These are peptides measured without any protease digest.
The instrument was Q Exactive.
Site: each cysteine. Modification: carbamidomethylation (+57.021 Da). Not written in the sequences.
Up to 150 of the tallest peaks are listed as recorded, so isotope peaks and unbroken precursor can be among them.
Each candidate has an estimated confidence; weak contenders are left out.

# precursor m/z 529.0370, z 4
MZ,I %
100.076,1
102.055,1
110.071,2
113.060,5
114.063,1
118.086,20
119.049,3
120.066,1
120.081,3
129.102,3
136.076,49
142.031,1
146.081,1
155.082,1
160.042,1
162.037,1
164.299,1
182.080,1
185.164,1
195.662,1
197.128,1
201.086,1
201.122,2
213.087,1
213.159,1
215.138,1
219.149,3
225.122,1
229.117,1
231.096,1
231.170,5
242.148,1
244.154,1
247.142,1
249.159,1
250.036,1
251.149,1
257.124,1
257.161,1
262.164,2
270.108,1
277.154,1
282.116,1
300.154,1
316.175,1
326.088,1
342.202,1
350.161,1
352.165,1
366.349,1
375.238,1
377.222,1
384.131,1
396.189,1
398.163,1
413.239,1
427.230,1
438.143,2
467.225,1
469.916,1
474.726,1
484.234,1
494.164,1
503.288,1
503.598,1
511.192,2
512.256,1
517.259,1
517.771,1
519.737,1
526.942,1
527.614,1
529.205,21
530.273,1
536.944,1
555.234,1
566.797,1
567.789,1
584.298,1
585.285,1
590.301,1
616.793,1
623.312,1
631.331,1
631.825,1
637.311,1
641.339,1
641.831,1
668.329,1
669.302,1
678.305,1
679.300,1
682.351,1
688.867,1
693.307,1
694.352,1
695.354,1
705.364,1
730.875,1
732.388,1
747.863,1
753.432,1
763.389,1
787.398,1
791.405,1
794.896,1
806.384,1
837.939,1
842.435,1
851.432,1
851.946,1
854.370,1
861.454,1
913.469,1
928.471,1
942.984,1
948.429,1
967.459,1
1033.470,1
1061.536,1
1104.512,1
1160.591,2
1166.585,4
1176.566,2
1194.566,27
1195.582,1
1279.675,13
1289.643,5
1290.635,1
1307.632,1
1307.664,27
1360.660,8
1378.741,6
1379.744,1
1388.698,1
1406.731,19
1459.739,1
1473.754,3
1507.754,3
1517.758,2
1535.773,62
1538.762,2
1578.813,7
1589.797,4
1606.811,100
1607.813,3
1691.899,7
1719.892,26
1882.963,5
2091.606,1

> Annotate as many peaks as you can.
* 118.086 = y1
* 231.170 = y2
* 247.142 = b2
* 375.238 = b3
* 753.432 = b6
* 377.222 = b6^2+
* 913.469 = b7
* 1307.664 = b11
* 1406.731 = b12
* 1535.773 = b13
* 1606.811 = b14
* 1719.892 = b15
* 1882.963 = b16
* 100.076 = y1-H2O
* 213.159 = y2-H2O
* 1176.566 = b10-H2O
* 1289.643 = b11-H2O
* 1517.758 = b13-H2O
* 1589.797 = b14-NH3
* 794.896 = b14-H2O^2+
* 219.149 = a2
* 1279.675 = a11
* 1378.741 = a12
* 1578.813 = a14
* 1691.899 = a15
* 201.086 = int. EA
* 201.122 = int. VE-CO
* 229.117 = int. VE
* 249.159 = int. LY-CO
* 251.149 = int. HL
* 257.161 = int. KQ
* 277.154 = int. LY
* 282.116 = int. GSH
* 300.154 = int. VEA
* 342.202 = int. LVE
* 413.239 = int. LVEA
* 102.055 = Imm-E
* 110.071 = Imm-H
* 120.081 = Imm-F
* 136.076 = Imm-Y
* 1379.744 = a12 isotope
* 1607.813 = b14 isotope

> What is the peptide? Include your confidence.
  FVKQHLCGSHLVEALYLV (99%)